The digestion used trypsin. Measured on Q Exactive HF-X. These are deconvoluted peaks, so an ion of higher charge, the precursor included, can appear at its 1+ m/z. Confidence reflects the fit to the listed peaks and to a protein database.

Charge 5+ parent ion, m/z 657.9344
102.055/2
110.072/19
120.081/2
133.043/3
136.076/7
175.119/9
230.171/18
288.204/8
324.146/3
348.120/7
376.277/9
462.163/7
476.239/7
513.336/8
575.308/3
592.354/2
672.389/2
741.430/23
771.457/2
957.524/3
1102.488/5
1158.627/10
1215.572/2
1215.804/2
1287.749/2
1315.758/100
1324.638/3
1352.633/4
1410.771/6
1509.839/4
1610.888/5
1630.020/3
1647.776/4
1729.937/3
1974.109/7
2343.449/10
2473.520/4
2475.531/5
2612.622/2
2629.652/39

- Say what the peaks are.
  376.277 = y(1), 592.354 = y(3), 1410.771 = y(8), 1509.839 = y(9), 1610.888 = y(10), 476.239 = b(2), 575.308 = b(3), 1102.488 = b(7), 1215.572 = b(8), 1352.633 = b(9), 1729.937 = y(11)-H2O, 1324.638 = a(9), 102.055 = imm E, 110.072 = imm H, 133.043 = imm C(cam), 230.171 = intact tag

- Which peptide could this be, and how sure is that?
  [TMT6plex]-MDVC[Carbamidomethyl]ETHLHWHTVAK[TMT6plex]ETC[Carbamidomethyl]SEK[TMT6plex]
Est. probability: 99%

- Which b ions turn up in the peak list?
  b2, b3, b7, b8 and b9.